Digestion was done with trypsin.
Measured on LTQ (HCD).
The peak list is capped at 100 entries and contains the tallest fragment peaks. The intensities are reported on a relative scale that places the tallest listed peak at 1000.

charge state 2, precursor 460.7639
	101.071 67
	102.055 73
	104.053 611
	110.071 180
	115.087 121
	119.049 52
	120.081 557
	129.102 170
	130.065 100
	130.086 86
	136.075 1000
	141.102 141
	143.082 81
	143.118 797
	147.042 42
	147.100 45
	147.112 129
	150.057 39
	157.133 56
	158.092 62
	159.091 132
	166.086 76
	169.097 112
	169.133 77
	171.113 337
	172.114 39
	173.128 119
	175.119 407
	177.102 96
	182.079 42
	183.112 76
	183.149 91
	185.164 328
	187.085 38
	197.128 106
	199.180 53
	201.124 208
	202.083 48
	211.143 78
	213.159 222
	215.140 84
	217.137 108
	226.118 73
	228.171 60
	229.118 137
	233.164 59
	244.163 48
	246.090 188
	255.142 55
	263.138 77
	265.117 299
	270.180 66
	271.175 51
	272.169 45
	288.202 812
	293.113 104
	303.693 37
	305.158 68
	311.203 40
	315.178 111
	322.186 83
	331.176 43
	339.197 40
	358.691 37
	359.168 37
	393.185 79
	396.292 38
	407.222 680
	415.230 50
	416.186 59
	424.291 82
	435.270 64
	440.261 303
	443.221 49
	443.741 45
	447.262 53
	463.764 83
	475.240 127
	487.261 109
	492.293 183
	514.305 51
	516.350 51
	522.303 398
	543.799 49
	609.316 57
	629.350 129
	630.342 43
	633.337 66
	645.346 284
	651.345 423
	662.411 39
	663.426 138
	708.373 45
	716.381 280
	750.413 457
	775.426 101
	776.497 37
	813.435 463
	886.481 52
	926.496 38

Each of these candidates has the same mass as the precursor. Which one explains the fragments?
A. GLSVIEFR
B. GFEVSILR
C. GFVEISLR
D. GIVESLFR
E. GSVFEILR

GIVESLFR, option D.

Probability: 99%
Ions assigned: imm(E) (102.06), imm(F) (120.08), a2 (143.12), y1-NH3 (158.09), b2 (171.11), b2 isotope (172.11), y1 (175.12), b3 (270.18), y2-NH3 (305.16), y2 (322.19), y3 (435.27), y4 (522.30), y5-H2O (633.34), y5 (651.35), y6 (750.41)